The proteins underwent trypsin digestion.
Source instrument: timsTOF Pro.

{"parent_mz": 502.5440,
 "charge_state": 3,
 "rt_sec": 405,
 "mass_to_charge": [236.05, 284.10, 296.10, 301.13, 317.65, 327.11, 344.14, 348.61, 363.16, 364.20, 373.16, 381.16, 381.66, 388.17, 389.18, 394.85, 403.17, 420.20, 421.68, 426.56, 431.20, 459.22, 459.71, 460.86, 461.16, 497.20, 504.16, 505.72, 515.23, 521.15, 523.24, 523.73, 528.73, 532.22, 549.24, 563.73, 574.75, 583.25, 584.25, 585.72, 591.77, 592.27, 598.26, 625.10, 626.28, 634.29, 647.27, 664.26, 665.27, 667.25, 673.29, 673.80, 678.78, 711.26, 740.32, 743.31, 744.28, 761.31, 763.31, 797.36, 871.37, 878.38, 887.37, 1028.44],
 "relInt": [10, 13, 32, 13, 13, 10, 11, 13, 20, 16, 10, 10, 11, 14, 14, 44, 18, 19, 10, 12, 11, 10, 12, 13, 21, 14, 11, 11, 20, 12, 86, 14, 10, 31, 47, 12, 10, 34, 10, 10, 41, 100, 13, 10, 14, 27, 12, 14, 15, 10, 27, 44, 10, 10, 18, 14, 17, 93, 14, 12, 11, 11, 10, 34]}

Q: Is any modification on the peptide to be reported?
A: Yes, record carbamidomethylation on C1.

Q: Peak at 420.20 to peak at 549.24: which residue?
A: It works out to 129.04, which fits glutamate (E) (residue mass 129.04).

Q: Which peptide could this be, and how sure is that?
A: C[Carbamidomethyl]YHQRPDENMR
P(correct): 0.99
Other candidates: none

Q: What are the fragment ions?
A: 761.31 = y6, 523.24 = y8 2+, 549.24 = y4, 394.85 = y9 3+, 673.80 = y10 2+ M+1, 591.77 = y9 2+, 583.25 = y9-NH3 2+, 1028.44 = y8-NH3, 296.10 = a2, 532.22 = y4-NH3, 673.29 = y10 2+, 461.16 = b3, 420.20 = y3, 403.17 = y3-NH3, 744.28 = y6-NH3, 743.31 = y6-H2O, 664.26 = y5, 421.68 = b6 2+, 381.16 = y6 2+, 459.22 = y7 2+, 373.16 = b5 2+